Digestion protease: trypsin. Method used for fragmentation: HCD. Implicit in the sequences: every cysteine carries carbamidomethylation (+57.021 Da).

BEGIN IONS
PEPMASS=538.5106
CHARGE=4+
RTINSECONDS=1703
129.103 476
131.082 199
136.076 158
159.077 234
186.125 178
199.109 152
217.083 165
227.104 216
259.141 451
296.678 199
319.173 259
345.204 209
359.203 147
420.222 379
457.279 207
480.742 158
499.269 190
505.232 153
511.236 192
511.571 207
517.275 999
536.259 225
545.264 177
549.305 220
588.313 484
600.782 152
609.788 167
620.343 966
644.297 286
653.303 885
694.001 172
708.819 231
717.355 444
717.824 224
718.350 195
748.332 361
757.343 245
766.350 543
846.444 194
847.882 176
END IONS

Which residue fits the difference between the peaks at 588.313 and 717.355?
Measured gap 129.042 versus residue mass 129.043: a match to glutamate (E).

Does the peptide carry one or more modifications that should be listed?
None to report.

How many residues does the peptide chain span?
20 residues in total.

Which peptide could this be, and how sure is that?
ASGKLYPESEEDKEAPTGSR (confident)

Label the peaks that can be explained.
517.275 [y5+]; 620.343 [b6+]; 653.303 [y12++]; 766.350 [y14++]; 588.313 [y6+]; 259.141 [y5++]; 717.355 [y7+]; 420.222 [y4+]; 644.297 [y12-H2O++]; 319.173 [y3+]; 757.343 [y14-H2O++]; 159.077 [b2+]; 708.819 [y13-H2O++]; 536.259 [y10-H2O++]; 717.824 [y13++]; 227.104 [PE internal]; 457.279 [b5+]; 511.571 [y14+++ iso1]; 131.082 [a2+]; 846.444 [b8+]; 511.236 [y14+++]; 499.269 [y5-H2O+]; 186.125 [GK internal]; 545.264 [y10++]; 847.882 [y15++]; 694.001 [y19+++]; 609.788 [y11++]; 217.083 [ES internal]; 136.076 [immonium Y]; 480.742 [y9++]; 199.109 [PT internal]; 600.782 [y11-H2O++]; 359.203 [b7++]